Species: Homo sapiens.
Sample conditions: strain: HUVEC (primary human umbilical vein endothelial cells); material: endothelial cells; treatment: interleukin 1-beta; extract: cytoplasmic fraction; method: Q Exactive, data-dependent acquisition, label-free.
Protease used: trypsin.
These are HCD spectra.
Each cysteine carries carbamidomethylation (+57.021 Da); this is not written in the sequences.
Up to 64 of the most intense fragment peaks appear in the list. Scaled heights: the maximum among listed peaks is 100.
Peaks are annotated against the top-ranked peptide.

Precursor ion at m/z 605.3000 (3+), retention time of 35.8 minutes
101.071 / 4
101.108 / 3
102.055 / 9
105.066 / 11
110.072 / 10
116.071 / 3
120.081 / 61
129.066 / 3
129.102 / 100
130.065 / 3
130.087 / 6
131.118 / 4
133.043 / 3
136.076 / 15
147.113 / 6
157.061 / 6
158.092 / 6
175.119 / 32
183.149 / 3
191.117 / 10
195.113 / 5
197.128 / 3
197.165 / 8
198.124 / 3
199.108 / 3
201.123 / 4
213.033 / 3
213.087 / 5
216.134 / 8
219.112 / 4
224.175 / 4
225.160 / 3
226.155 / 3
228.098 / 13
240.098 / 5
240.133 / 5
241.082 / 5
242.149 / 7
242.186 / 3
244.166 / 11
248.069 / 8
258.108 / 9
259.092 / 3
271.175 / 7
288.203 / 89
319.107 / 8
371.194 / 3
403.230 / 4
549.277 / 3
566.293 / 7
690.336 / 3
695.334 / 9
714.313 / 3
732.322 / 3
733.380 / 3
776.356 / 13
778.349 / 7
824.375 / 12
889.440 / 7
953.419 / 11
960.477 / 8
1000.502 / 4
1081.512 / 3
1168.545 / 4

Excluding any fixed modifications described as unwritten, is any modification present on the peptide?
No, nothing to report.

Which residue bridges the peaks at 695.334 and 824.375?
That is a gap of 129.041, so it matches glutamate (E) (residue mass 129.043).

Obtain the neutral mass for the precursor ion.
First m/z − 1.00728, then × 3: 1812.878 Da.

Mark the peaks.
| m/z | ion |
|---|---|
| 101.07 | imm Q |
| 101.11 | a1 |
| 102.06 | imm E |
| 120.08 | imm F |
| 136.08 | imm Y |
| 158.09 | y1-NH3 |
| 175.12 | y1 |
| 198.12 | int. SK-H2O |
| 216.13 | int. SK |
| 224.18 | b2-H2O |
| 225.16 | b2-NH3 |
| 240.10 | int. QE-H2O |
| 241.08 | int. EE-H2O |
| 242.15 | int. LQ |
| 242.19 | b2 |
| 258.11 | int. QE |
| 259.09 | int. EE |
| 271.18 | y2-NH3 |
| 288.20 | y2 |
| 371.19 | int. LQE |
| 403.23 | y3 |
| 566.29 | y4 |
| 695.33 | y5 |
| 714.31 | y11-NH3²⁺ |
| 733.38 | b6 |
| 778.35 | y12-NH3²⁺ |
| 824.38 | y6 |
| 953.42 | y7 |
| 1081.51 | y8 |
| 1168.55 | y9 |

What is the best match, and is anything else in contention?
KLQEFSKEEEYDIR (confidence 0.90)

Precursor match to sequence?
Expected m/z 605.3037; deviation -6.2 ppm.

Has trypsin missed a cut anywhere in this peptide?
Cleavage was missed after K1 and K7, for a total of 2.

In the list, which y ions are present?
y1, y2, y3, y4, y5, y6, y7, y8 and y9.

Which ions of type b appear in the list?
b2 and b6.